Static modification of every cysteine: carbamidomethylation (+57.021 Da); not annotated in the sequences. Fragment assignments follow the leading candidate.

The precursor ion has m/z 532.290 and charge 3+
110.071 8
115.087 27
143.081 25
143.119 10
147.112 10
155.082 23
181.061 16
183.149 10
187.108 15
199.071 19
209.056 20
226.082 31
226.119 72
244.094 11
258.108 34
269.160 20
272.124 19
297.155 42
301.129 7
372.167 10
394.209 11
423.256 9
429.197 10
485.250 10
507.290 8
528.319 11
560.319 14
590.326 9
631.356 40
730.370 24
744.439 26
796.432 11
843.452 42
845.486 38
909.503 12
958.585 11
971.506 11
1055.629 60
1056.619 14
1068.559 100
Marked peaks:
y1 147.112
y3 423.256
y4 560.319
y5 631.356
y6 744.439
y7 845.486
y8 958.585
y9 1055.629
y9²⁺ 528.319
b2 244.094
b2-H2O 226.082
internal PGA 226.119
internal PGAA 297.155
internal AHY 372.167
internal PGAAP 394.209
internal IAHY 485.250
internal PGAAPL 507.290
imm(H) 110.071
Putative IDs: {"ENPGAAPLTIAHYIK": 0.99}
Modified residues: none
Elemental formula: C73H115N19O21
Monoisotopic mass: 1593.8515 Da
Explained intensity: 47%
Cleavages seen: 9 of 14
Neutral mass: 1593.848 Da
Order not fixed by the main ion series: E1-N2, P3-A6, Y13-I14

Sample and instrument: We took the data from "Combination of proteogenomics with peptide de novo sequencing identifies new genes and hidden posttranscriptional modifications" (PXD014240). Organism: Sordaria macrospora. Sample conditions: strain: R19027 (wild type); genotype: wild type; genome: PRJNA391581; material: mycelium; time: 7 days; medium: BMM liquid medium; method: trypsin digestion, pH 8. The digesting enzyme was trypsin.